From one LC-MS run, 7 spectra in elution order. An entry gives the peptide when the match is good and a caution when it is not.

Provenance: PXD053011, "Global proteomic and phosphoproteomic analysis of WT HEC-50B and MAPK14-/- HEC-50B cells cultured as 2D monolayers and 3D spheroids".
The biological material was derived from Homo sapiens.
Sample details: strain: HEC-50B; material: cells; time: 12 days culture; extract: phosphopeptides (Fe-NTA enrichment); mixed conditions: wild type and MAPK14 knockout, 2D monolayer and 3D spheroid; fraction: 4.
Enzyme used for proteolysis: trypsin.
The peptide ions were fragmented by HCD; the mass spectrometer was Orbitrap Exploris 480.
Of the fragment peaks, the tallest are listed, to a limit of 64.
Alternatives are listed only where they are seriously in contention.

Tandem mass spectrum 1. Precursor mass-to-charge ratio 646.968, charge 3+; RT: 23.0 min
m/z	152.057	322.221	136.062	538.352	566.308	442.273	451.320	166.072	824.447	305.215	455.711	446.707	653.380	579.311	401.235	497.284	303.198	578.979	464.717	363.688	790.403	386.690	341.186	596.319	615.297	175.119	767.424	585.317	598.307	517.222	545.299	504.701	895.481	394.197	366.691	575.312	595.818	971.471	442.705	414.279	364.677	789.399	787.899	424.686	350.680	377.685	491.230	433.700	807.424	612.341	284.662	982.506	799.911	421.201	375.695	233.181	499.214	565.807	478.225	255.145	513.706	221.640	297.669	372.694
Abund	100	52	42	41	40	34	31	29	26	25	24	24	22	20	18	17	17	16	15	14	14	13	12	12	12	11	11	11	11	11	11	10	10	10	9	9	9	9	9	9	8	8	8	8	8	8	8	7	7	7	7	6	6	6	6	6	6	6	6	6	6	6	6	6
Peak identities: 221.64 [b1^2]; 305.22 [intact tag]; 386.69 [b4-H3PO4^2]; 414.28 [a1]; 442.27 [b1]; 451.32 [y1]; 513.71 [b6-H2O^2]; 538.35 [y2]; 612.34 [b3-H3PO4]; 615.30 [y9^2]; 653.38 [y3]; 767.42 [y4]; 807.42 [y5-NH3]; 824.45 [y5]; 895.48 [y6]; 982.51 [y7]
Best match: [TMTpro]-HTS[Phospho]C[Carbamidomethyl]SSAGNDSK[TMTpro] (confidence 65%) or [TMTpro]-HT[Phospho]SC[Carbamidomethyl]SSAGNDSK[TMTpro] (confidence 30%)

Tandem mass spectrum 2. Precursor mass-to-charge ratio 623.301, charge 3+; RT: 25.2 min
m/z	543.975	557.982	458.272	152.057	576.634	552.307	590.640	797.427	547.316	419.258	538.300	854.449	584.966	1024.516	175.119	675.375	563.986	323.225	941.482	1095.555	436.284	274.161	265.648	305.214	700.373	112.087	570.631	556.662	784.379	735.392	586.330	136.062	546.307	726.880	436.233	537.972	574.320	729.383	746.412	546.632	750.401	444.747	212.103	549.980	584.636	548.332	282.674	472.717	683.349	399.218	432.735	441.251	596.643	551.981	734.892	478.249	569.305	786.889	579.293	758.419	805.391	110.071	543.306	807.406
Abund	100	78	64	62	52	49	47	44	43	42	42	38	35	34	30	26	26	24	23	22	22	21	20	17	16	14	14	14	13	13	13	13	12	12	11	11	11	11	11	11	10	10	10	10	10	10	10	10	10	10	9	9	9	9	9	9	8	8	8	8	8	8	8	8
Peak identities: 112.09 [imm(R-NH3)]; 175.12 [y1]; 305.21 [intact tag]; 399.22 [y7^2]; 419.26 [b1]; 458.27 [y4]; 547.32 [b2]; 569.31 [y5-NH3]; 586.33 [y5]; 590.64 [precursor-H3PO4^3]; 675.38 [b3]; 683.35 [y6-NH3]; 700.37 [y6]; 729.38 [b4-NH3]; 746.41 [b4]; 797.43 [y7]; 854.45 [y8]; 941.48 [y9]; 1024.52 [y10-H3PO4]; 1095.56 [y11-H3PO4]
Best match: [TMTpro]-NQQAT[Phospho]SGPNQPSVR (confidence 95%) or [TMTpro]-NQQATS[Phospho]GPNQPSVR (confidence 5%)

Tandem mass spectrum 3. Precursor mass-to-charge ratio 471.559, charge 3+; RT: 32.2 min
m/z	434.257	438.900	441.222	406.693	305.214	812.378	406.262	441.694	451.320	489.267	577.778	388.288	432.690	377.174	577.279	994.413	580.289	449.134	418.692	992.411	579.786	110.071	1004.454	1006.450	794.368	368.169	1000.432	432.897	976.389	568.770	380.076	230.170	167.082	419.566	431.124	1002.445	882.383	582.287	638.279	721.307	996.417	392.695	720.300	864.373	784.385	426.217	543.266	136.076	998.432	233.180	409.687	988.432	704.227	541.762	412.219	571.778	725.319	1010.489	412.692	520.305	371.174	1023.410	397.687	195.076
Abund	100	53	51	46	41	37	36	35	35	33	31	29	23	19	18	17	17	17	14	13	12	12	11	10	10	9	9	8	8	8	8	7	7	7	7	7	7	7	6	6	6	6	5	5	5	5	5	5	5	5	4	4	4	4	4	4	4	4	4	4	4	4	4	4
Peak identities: -
Best match: no reliable match

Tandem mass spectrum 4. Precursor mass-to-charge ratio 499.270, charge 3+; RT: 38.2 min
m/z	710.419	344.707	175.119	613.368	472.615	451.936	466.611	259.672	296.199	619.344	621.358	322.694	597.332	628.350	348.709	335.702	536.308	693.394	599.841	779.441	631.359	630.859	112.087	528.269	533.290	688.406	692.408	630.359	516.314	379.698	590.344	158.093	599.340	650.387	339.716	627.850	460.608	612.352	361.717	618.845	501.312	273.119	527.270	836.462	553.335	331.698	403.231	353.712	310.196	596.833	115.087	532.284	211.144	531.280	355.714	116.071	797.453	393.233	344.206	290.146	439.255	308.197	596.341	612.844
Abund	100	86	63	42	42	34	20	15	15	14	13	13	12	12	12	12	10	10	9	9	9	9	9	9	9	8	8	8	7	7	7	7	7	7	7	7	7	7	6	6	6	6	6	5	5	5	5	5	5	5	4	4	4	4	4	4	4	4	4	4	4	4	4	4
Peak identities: 112.09 [imm(R-NH3)]; 158.09 [y1-NH3]; 175.12 [y1]; 211.14 [int PL]; 259.67 [b2^2]; 273.12 [y2-NH3]; 290.15 [y2]; 308.20 [int PPL]; 310.20 [b3^2]; 344.71 [b4-H3PO4^2]; 355.71 [y6^2]; 393.23 [b5-H3PO4^2]; 403.23 [y3]; 439.26 [int PLLD]; 466.61 [precursor-H3PO4^3]; 501.31 [b2-NH3]; 516.31 [y4]; 536.31 [int PPLLD]; 596.34 [y5-NH3]; 612.35 [b9-H3PO4^2]; 613.37 [y5]; 688.41 [b4-H3PO4]; 692.41 [y6-H2O]; 693.39 [y6-NH3]; 710.42 [y6]; 779.44 [y7-H3PO4]
Best match: [TMTpro]-GRTS[Phospho]PPLLDR (confidence 98%)

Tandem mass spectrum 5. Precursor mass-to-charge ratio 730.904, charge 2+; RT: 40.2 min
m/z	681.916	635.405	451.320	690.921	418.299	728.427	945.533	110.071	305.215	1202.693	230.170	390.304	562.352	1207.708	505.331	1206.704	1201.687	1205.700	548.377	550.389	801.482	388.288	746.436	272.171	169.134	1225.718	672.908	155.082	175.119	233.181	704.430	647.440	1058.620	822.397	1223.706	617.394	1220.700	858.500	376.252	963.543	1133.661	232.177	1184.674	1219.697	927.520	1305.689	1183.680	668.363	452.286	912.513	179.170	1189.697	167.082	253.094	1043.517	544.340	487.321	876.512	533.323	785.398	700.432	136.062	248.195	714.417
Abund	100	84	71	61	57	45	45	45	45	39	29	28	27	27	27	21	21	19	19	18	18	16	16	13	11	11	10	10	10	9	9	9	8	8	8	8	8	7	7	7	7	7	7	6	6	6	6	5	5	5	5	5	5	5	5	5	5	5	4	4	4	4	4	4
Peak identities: 155.08 [int GP]; 305.22 [intact tag]; 390.30 [a1]; 418.30 [b1]; 451.32 [y1]; 487.32 [b2-H2O]; 505.33 [b2]; 544.34 [b3-H2O]; 562.35 [b3]; 617.39 [y3-H2O]; 635.41 [y3]; 681.92 [precursor-H3PO4^2]; 704.43 [y4-H3PO4]; 728.43 [b5-H3PO4]; 801.48 [y5-H3PO4]; 858.50 [y6-H3PO4]; 912.51 [b7-H3PO4]; 945.53 [y7-H3PO4]; 1043.52 [y7]
Best match: [TMTpro]-ISGPS[Phospho]PSK[TMTpro] (confidence 90%) or [TMTpro]-ISGPSPS[Phospho]K[TMTpro] (confidence 5%)

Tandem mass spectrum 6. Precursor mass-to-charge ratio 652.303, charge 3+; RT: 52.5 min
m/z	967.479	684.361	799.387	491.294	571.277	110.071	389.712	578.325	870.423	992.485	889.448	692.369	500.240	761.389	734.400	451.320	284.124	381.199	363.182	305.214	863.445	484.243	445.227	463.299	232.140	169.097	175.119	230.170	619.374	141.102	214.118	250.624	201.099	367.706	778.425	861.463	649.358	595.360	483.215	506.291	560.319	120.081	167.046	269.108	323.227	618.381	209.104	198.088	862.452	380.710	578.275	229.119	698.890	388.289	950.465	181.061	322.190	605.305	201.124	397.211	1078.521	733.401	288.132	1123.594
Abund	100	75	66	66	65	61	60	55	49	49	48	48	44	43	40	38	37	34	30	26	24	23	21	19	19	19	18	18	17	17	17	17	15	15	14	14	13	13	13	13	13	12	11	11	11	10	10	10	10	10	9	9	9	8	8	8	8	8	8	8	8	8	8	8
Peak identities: 110.07 [imm(H)]; 141.10 [int PA-CO]; 169.10 [int PA]; 175.12 [y1]; 201.12 [int DL-CO]; 209.10 [int AH]; 229.12 [int DL]; 232.14 [y2]; 250.62 [y4^2]; 269.11 [int HM]; 284.12 [int PAD]; 305.21 [intact tag]; 322.19 [int LAH]; 363.18 [y3]; 397.21 [int PADL]; 463.30 [a1]; 483.22 [y4-NH3]; 484.24 [y9^2]; 491.29 [b1]; 500.24 [y4]; 560.32 [b2-H2O]; 571.28 [y5]; 578.33 [b2]; 605.31 [int PADLAH]; 684.36 [y6]; 692.37 [b3]; 761.39 [b4-H3PO4]; 799.39 [y7]; 870.42 [y8]; 889.45 [b5-H3PO4]; 967.48 [y9]
Best match: [TMTpro]-WSNS[Phospho]QPADLAHMGR with an M+1 precursor (confidence 99%)

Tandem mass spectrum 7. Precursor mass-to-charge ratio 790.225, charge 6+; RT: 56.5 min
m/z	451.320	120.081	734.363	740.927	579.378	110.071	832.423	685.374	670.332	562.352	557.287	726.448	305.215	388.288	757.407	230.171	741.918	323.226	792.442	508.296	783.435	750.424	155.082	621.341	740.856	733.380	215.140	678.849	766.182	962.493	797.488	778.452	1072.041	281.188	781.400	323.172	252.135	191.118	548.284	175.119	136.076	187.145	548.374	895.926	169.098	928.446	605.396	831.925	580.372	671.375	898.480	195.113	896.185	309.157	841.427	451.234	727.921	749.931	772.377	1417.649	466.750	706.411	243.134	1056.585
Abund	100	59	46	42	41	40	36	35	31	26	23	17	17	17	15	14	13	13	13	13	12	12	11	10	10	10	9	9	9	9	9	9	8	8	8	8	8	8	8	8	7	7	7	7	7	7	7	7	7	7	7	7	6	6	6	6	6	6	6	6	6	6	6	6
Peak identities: 110.07 [imm(H)]; 120.08 [imm(F)]; 155.08 [int GP]; 169.10 [int AP]; 187.15 [int IT-CO]; 215.14 [int IT]; 243.13 [int LE]; 305.22 [intact tag]; 323.17 [int PGAP]; 451.32 [y1]; 508.30 [b7-H3PO4^2]; 548.28 [b7-H2O^2]; 557.29 [b7^2]; 562.35 [y2-NH3]; 579.38 [y2]; 621.34 [b9-H3PO4^2]; 670.33 [b9^2]; 685.37 [b10-H3PO4^2]; 726.45 [y3]; 734.36 [b10^2]; 741.92 [b11-H3PO4^2]; 792.44 [b12-H3PO4^2]; 797.49 [y4]; 832.42 [b12-H2O^2]; 841.43 [b12^2]; 962.49 [b14^2]; 1072.04 [y17^2]
Best match: [TMTpro]-VERLSS[Phospho]GPEQITLEASSTEGHPGAPSPQHTDQTEAFQK[TMTpro] with an M+1 precursor (confidence 50%) or [TMTpro]-VERLS[Phospho]SGPEQITLEASSTEGHPGAPSPQHTDQTEAFQK[TMTpro] with an M+1 precursor (confidence 35%)